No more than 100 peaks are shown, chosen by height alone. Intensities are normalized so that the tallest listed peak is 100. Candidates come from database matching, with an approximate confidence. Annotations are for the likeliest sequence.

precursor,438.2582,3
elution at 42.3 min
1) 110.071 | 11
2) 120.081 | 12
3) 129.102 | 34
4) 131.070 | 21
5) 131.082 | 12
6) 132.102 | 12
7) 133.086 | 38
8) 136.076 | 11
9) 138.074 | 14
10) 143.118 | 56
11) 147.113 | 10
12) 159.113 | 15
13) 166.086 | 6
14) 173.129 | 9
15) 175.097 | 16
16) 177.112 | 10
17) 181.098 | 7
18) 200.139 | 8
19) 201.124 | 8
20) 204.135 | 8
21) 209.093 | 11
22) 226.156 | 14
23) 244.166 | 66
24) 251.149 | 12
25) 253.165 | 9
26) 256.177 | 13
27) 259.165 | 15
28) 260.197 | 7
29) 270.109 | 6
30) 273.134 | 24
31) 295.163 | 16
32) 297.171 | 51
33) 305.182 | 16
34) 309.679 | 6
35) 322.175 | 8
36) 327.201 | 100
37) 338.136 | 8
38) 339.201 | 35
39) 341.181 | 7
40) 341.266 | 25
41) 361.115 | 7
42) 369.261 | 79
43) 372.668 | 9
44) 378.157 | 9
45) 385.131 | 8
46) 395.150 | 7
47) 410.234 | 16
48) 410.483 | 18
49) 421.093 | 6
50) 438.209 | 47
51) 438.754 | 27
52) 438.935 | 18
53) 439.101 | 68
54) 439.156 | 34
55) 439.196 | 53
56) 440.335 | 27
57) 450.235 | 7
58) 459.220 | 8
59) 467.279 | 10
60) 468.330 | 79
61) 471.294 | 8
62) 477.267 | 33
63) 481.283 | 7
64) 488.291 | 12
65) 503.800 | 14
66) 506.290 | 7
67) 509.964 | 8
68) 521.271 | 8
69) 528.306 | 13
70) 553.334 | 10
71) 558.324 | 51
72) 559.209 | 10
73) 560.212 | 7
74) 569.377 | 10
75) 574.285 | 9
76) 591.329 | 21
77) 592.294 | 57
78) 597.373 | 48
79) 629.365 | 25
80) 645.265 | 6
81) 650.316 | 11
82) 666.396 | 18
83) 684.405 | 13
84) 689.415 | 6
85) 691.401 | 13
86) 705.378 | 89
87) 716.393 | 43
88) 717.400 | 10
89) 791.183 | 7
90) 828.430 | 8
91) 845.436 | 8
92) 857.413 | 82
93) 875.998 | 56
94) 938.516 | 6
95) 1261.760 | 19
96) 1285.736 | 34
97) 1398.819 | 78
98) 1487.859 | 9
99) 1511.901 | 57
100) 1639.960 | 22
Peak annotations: 147.113 = y1 +K | 244.166 = y2 +P | 471.294 = y4 +NI | 558.324 = y5 +S | 629.365 = y6 +A | 716.393 = y7 +S | 845.436 = y8 +E | 256.177 = b2 +RV | 369.261 = b3 +I | 468.330 = b4 +V | 597.373 = b5 +E | 684.405 = b6 +S | 129.102 = y1-H2O | 120.081 = b2-NH3²⁺ | 226.156 = b4-NH3²⁺ | 666.396 = b6-H2O | 938.516 = b9-H2O | 341.266 = a3 | 440.335 = a4 | 569.377 = a5 | 717.400 = y7 13C
Shortlist:
1. RVIVESASNIPK - 99%
Chemical formula: C57H101N17O18 | Monoisotopic mass: 1311.7510 Da | Mass error: +1.3 ppm | Intensity explained: 26% | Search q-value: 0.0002 | Precursor neutral mass: 1311.753 Da

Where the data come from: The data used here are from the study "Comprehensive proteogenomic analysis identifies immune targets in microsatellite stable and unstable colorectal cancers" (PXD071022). The sample under study is from Homo sapiens. The sample: material: primary tumor tissue (colon); clinical group: colorectal adenocarcinoma; extract: HLA class I peptides (W6/32 immunoprecipitation). Digestion enzyme: none used. Tandem mass spectra were obtained on Orbitrap Ascend.